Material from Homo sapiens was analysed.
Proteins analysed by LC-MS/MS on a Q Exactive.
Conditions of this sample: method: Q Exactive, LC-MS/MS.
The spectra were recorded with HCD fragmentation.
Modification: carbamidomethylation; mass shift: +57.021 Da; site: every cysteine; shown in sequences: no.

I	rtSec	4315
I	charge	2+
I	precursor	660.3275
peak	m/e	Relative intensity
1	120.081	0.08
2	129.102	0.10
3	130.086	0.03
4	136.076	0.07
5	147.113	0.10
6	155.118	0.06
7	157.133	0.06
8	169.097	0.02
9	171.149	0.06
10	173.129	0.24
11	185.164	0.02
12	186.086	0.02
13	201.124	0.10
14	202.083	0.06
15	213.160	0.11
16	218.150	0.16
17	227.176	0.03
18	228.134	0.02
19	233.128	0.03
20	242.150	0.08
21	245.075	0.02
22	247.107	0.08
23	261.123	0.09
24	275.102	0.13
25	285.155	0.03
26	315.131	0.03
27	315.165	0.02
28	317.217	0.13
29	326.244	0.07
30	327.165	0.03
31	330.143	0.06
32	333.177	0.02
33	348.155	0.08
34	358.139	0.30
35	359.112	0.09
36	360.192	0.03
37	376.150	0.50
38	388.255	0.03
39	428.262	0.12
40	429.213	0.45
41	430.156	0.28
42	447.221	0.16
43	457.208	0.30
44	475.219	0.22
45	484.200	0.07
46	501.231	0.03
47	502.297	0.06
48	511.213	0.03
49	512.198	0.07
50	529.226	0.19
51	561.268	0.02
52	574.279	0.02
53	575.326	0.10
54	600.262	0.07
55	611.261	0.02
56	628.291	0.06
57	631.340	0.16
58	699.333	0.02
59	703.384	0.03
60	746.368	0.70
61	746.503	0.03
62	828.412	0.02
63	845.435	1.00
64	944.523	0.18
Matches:
1. [-17.0265]-QYTVVDENAVAK (99%)
Mods: cyclisation to pyroglutamate on the N-terminus
Formula: C58H90N14O21
Monoisotopic mass: 1318.6405 Da
Precursor error: -0.0 ppm
Explained intensity: 64%
Measured neutral mass: 1318.640 Da
Peak annotations:
* 129.10 = y1-H2O
* 130.09 = y1-NH3
* 136.08 = imm. Y
* 147.11 = y1
* 186.09 = internal-NA
* 201.12 = y2-NH3
* 218.15 = y2
* 242.15 = internal-AVA
* 245.08 = internal-DE
* 247.11 = a2
* 275.10 = b2
* 285.16 = internal-NAV
* 315.13 = internal-ENA
* 317.22 = y3
* 348.16 = a3
* 358.14 = b3-H2O
* 376.15 = b3
* 388.26 = y4
* 430.16 = internal-DENA
* 447.22 = a4
* 457.21 = b4-H2O
* 475.22 = b4
* 502.30 = y5
* 631.34 = y6
* 746.37 = y7
* 828.41 = y8-NH3
* 845.44 = y8